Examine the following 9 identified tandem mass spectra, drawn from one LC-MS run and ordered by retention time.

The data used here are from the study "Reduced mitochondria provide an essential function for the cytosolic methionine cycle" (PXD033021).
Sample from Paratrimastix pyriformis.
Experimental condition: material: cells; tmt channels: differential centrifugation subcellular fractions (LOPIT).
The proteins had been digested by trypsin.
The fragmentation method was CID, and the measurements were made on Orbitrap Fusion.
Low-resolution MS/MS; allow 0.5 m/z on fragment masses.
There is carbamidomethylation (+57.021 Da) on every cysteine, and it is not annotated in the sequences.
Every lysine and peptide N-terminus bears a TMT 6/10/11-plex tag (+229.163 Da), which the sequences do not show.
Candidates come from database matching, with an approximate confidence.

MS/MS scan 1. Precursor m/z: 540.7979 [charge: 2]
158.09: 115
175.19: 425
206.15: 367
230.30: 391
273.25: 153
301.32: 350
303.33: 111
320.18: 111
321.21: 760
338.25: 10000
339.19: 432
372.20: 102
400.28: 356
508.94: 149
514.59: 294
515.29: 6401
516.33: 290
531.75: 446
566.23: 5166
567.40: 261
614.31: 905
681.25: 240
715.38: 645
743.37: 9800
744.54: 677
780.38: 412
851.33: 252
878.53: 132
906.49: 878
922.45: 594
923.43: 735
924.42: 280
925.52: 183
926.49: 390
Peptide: AVDVEYR
Confidence: 99%
Alternative assignments: none close
What each peak is: 338.25: y2, 743.37: b5, 515.29: b3, 566.23: y4, 614.31: b4, 906.49: b6, 321.21: y2-NH3, 744.54: b5 M+1, 715.38: a5, 531.75: prec-H2O 2+, 175.19: y1, 780.38: y6, 400.28: b2, 301.32: b1, 516.33: b3 M+1, 567.40: y4 M+1, 681.25: y5, 273.25: a1, 320.18: y2-H2O

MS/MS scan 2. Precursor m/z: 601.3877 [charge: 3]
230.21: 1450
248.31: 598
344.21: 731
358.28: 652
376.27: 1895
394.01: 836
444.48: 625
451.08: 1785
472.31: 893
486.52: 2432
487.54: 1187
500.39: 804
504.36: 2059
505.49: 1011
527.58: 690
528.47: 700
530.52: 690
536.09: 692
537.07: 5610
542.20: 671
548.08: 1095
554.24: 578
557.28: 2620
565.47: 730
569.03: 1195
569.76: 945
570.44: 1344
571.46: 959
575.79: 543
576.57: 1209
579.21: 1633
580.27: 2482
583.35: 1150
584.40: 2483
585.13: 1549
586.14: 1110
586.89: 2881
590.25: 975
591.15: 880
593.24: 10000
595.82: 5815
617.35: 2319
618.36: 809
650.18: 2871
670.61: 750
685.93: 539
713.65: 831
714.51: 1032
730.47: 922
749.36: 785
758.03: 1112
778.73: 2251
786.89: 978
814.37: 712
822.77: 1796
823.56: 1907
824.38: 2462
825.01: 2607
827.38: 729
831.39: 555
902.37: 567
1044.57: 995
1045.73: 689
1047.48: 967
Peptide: KQANATLLQK
Confidence: 99%
Alternative assignments: none close
What each peak is: 593.24: b7 2+, 595.82: prec-H2O 3+, 537.07: b6 2+, 650.18: b8 2+, 584.40: b7-H2O 2+, 486.52: b5 2+, 617.35: y3, 504.36: y2, 376.27: y1, 730.47: y4, 394.01: b3 2+, 618.36: y3 M+1, 831.39: y5

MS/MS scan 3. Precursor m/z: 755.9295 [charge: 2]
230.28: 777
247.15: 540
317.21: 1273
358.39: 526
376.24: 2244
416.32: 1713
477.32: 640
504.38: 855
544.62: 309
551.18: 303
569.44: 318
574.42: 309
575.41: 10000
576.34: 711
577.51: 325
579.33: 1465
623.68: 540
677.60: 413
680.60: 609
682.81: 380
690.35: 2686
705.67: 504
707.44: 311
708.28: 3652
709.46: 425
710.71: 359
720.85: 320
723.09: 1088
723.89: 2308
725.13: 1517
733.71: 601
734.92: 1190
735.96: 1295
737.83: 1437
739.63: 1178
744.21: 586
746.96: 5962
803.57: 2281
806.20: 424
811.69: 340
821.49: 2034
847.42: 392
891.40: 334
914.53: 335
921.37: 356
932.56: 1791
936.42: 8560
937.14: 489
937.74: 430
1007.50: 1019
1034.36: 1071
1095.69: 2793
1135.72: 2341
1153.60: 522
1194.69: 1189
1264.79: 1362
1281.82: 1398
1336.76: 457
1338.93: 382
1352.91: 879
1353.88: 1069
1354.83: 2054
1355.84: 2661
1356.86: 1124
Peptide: SVYEIDAQK
Confidence: 99%
Alternative assignments: none close
What each peak is: 575.41: y3, 936.42: b6, 746.96: prec-H2O 2+, 708.28: b4, 1095.69: y7, 690.35: y4 or b4-H2O, 1135.72: b8, 803.57: y5, 376.24: y1, 821.49: b5, 932.56: y6, 416.32: b2, 579.33: b3, 317.21: b1, 1194.69: y8, 1007.50: b7, 504.38: y2, 576.34: y3 M+1, 358.39: y1-H2O, 709.46: b4 M+1, 914.53: y6-H2O

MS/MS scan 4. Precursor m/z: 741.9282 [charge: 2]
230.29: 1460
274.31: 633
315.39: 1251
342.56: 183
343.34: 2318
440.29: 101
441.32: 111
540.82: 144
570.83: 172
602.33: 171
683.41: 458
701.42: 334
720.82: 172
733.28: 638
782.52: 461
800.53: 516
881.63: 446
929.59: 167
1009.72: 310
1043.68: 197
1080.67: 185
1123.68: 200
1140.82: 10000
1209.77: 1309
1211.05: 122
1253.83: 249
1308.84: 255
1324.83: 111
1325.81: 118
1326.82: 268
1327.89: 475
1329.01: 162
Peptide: IPNEVVQAEVR
Confidence: 99%
Alternative assignments: none close
What each peak is: 1140.82: y10, 343.34: b1, 1209.77: b9, 315.39: a1, 274.31: y2, 800.53: y7, 881.63: b6, 701.42: y6, 1009.72: b7, 1308.84: b10, 1080.67: b8

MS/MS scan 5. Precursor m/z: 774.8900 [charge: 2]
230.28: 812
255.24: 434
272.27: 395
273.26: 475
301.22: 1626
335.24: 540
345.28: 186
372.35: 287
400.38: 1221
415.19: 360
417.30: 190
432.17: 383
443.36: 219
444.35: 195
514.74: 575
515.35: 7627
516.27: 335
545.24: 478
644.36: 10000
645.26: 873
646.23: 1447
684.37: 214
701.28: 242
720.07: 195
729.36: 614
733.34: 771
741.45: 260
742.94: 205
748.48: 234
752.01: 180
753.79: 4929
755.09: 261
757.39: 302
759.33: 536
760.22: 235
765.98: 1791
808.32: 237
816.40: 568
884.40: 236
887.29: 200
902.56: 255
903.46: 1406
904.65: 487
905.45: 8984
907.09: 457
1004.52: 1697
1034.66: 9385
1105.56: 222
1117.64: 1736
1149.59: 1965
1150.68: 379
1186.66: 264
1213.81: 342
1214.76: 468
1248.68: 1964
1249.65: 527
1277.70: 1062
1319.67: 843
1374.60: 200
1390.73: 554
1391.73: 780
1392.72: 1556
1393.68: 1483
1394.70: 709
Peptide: AVDMSGDVLCPR
Confidence: 99%
Alternative assignments: none close
What each peak is: 644.36: y5, 1034.66: y9, 905.45: b7, 515.35: b3, 1149.59: y10, 1248.68: y11, 765.98: prec-H2O 2+, 1117.64: b9, 1004.52: b8, 301.22: b1, 646.23: b4, 903.46: y8, 400.38: b2, 1277.70: b10, 645.26: y5 M+1, 733.34: b5, 816.40: y7, 759.33: y6, 904.65: y8 M+1, 545.24: y4, 273.26: a1, 255.24: y2-NH3, 272.27: y2, 432.17: y3, 1150.68: y10 M+1, 415.19: y3-NH3, 516.27: b3 M+1, 372.35: a2, 741.45: y6-H2O, 760.22: y6 M+1, 1374.60: b11

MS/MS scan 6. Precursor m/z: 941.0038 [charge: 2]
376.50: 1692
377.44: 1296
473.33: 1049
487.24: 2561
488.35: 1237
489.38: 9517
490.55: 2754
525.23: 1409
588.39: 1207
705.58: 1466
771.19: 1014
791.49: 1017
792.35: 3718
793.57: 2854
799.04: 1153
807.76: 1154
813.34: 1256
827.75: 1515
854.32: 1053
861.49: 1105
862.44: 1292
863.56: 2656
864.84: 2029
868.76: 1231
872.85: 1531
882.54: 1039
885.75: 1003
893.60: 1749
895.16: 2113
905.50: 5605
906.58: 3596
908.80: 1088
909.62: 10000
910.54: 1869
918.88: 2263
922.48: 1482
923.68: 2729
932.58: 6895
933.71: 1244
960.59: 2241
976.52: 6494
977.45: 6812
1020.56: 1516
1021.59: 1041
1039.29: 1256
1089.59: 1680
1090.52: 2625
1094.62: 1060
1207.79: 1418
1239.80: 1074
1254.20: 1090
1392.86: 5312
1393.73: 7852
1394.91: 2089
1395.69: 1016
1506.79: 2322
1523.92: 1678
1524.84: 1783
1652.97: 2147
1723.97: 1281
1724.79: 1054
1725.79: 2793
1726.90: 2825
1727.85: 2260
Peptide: GAETSWDISTDLK
Confidence: 99%
Alternative assignments: none close
What each peak is: 489.38: y2, 976.52: b7, 905.50: y6, 1392.86: b11, 792.35: y5, 906.58: y6 M+1, 490.55: y2 M+1, 487.24: b3, 1506.79: y11-NH3, 1524.84: y11 M+1, 376.50: y1, 1089.59: b8, 1523.92: y11, 1020.56: y7, 705.58: y4, 588.39: b4, 861.49: b6, 1021.59: y7 M+1

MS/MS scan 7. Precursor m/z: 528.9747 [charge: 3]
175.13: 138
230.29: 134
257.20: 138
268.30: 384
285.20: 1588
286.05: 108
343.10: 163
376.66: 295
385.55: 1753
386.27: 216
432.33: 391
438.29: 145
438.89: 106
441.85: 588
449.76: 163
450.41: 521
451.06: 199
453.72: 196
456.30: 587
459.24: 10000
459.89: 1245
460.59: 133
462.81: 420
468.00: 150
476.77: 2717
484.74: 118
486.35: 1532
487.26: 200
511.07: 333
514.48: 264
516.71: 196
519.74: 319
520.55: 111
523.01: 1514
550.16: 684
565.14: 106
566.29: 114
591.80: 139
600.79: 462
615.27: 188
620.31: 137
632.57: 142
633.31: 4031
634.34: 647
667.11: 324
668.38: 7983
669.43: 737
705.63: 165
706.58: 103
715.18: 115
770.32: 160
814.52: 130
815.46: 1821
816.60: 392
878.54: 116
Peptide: LLPDFHFTPLR
Confidence: 99%
Alternative assignments: none close
What each peak is: 459.24: y7 2+, 668.38: b4, 633.31: y5, 476.77: b6 2+, 815.46: b5, 385.55: y6 2+, 486.35: y4, 523.01: prec-H2O 3+, 669.43: b4 M+1, 550.16: b7 2+, 634.34: y5 M+1, 456.30: b2, 450.41: y7-H2O 2+, 600.79: b8 2+, 816.60: b5 M+1, 376.66: y6-H2O 2+, 487.26: y4 M+1

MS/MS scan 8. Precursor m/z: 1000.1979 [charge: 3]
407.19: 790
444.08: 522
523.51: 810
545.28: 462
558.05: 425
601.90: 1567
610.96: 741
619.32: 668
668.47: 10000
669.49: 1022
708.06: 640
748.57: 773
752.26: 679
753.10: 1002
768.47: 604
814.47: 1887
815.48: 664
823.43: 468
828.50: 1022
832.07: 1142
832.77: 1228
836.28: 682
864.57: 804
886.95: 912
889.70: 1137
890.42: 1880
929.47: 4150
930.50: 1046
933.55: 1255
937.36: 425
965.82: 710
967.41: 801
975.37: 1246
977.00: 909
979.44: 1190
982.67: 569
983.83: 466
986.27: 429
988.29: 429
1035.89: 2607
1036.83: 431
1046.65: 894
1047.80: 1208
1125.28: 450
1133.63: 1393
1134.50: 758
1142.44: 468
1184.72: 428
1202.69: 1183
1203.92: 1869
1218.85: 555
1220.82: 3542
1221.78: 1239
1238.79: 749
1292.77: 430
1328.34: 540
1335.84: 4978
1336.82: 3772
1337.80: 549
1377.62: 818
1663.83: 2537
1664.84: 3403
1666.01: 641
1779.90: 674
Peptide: VVESALFASSPDACPPLVDPTASIVAR
Confidence: 99%
Alternative assignments: none close
What each peak is: 668.47: y13 2+, 1335.84: y26 2+ or y13, 929.47: y9, 1664.84: y16-NH3, 1035.89: b18 2+, 1663.83: b14, 814.47: y8, 890.42: y17 2+, 1133.63: b9, 933.55: y18 2+, 1202.69: b10-H2O, 930.50: y9 M+1, 828.50: b6, 977.00: y19 2+ or b17-H2O 2+, 1046.65: b8, 1377.62: b25 2+, 748.57: y14 2+, 1134.50: b9 M+1, 1238.79: y12, 815.48: y8 M+1, 1666.01: y16-NH3 M+1, 1218.85: b22-H2O 2+, 823.43: b14-H2O 2+, 1142.44: y22 2+, 545.28: y5, 986.27: b17 2+

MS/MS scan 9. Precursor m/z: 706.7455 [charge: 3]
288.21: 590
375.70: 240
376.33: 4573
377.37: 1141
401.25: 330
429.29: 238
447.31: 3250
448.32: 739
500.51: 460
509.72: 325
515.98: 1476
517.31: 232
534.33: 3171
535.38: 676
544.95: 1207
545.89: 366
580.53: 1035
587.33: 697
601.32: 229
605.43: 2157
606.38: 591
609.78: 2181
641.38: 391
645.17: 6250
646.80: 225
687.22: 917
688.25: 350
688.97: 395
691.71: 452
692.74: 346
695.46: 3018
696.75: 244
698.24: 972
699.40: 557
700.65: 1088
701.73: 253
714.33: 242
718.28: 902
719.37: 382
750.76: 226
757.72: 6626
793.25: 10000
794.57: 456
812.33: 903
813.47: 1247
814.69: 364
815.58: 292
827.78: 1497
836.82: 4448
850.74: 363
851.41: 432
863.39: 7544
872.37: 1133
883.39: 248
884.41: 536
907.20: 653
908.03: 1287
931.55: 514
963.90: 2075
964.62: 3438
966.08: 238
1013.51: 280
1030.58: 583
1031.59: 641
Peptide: QITDPFVEQLLASAK
Confidence: 99%
Alternative assignments: none close
What each peak is: 793.25: b12 2+, 757.72: b11 2+, 376.33: y1, 836.82: b13 2+, 447.31: y2, 534.33: y3, 605.43: y4, 515.98: b7 2+, 813.47: y6-H2O, 544.95: y8 2+, 377.37: y1 M+1, 580.53: b8 2+, 448.32: y2 M+1, 587.33: y4-H2O, 535.38: y3 M+1, 606.38: y4 M+1, 1030.58: b7, 931.55: b6, 1013.51: b7-NH3, 429.29: y2-H2O, 517.31: y3-NH3